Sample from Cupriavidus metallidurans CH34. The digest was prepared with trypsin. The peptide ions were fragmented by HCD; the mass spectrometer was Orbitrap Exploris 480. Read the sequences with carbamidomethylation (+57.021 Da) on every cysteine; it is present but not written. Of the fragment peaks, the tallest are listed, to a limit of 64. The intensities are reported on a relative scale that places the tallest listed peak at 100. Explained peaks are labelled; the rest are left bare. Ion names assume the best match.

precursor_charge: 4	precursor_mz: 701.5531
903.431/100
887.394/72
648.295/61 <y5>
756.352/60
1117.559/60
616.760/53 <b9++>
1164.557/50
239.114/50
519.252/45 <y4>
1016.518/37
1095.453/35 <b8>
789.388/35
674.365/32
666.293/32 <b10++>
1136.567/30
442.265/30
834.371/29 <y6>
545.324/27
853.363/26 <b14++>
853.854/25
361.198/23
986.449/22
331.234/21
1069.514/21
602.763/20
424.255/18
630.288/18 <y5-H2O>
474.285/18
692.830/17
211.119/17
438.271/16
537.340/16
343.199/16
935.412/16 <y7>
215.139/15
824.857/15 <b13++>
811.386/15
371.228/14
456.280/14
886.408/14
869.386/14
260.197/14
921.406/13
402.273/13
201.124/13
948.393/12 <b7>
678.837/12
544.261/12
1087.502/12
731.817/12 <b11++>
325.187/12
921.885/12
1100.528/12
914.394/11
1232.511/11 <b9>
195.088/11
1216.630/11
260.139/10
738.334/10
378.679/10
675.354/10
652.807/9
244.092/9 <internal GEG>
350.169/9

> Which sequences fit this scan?
RFPEECEFHVMGEGYTWETQDR
Confidence in the match: 0.99

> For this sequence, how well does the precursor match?
The calculated m/z equals 701.5523; accordingly, the error equals +1.1 ppm.

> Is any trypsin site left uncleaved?
Yes; the enzyme missed 1, after R1.

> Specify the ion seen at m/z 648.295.
m/z 648.295 = y5; the last 5 residues (ETQDR), charge 1+.